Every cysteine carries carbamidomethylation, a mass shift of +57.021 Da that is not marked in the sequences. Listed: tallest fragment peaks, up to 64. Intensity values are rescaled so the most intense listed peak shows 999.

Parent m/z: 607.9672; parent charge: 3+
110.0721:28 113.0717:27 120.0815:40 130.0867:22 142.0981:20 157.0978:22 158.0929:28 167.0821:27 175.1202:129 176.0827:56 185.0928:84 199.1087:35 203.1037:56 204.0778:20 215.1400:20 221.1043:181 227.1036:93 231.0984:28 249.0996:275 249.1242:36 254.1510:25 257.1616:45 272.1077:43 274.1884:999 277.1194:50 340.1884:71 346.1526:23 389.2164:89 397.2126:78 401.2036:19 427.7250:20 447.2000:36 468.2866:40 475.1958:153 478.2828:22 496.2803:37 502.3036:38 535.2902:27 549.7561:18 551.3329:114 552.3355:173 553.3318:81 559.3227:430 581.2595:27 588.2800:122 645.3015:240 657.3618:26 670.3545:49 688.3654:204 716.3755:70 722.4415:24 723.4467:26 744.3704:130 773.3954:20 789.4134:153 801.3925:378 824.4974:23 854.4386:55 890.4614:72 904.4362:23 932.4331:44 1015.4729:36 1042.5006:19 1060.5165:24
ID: [Gln->pyro-Glu]-QHPELGVGMTTEGIDVR
Estimated confidence: 99%
Close rivals: none close
Modified residues: cyclisation to pyroglutamate on the N-terminus | Molecular formula: C77H124N22O27S | Monoisotopic mass: 1820.8727 Da | Precursor mass error: +3.9 ppm | Bonds covered: 15 of 16 | Source protein: Intraflagellar transport protein 70B (IFT70B, Q8N4P2) | Organism: Homo sapiens | Observed mass: 1820.880 Da | Stretches of unproven order: Q1-H2
Fragment annotation: {"y1": 175.1202, "y2": 274.1884, "y3": 389.2164, "y4": 502.3036, "y5": 559.3227, "y6": 688.3654, "y7": 789.4134, "y8": 890.4614, "b2": 249.0996, "b3": 346.1526, "b4": 475.1958, "b5": 588.2800, "b6": 645.3015, "b7": 744.3704, "b8": 801.3925, "b8^2": 401.2036, "b9": 932.4331, "y1-17": 158.0929, "y2-17": 257.1616, "y6-18": 670.3545, "y10-18": 1060.5165, "b10-18": 1015.4729, "a2": 221.1043, "a4": 447.2000, "a7": 716.3755, "a8": 773.3954, "a9": 904.4362, "GV internal": 157.0978, "TT-18 internal": 185.0928, "PE-28 internal": 199.1087, "TT internal": 203.1037, "PE internal": 227.1036, "TE internal": 231.0984, "PEL internal": 340.1884, "PELG internal": 397.2126, "PELGV internal": 496.2803, "H immonium": 110.0721}

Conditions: The sample originates from Homo sapiens. Cleaved with trypsin. How were the ions fragmented? By HCD.